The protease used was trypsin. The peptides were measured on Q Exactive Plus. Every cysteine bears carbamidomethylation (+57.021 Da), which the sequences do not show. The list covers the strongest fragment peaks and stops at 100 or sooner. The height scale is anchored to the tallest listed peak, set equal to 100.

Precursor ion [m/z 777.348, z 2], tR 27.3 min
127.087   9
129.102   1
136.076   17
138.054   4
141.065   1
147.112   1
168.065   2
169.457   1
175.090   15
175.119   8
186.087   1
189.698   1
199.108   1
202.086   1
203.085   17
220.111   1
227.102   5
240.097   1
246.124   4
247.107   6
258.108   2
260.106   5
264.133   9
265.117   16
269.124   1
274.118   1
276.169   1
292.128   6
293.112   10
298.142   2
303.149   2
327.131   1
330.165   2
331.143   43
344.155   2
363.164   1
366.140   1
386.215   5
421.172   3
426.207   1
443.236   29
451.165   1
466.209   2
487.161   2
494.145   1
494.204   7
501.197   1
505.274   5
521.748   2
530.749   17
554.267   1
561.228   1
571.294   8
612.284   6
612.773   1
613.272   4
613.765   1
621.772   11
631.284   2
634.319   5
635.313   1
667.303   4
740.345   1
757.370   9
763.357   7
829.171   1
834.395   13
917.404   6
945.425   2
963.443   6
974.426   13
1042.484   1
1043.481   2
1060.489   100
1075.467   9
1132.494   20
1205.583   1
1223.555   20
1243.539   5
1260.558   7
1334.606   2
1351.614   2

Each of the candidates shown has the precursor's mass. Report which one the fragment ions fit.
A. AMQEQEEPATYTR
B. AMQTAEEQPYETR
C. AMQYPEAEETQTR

It is C, AMQYPEAEETQTR.

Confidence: 0.99
Matched peaks: 136.076: Imm-Y, 175.090: a2, 175.119: y1, 199.108: internal-PE-CO, 203.085: b2, 227.102: internal-PE, 260.106: internal-MQ, 264.133: internal-QY-CO, 276.169: y2, 292.128: internal-QY, 298.142: internal-PEA, 303.149: a3, 331.143: b3, 386.215: y3-H2O, 466.209: a4, 494.204: b4, 505.274: y4, 521.748: y9-H2O++, 530.749: y9++, 612.284: y10++, 634.319: y5, 667.303: y11-H2O++, 763.357: y6, 834.395: y7, 945.425: y8-H2O, 963.443: y8, 1042.484: y9-H2O, 1060.489: y9, 1223.555: y10, 1351.614: y11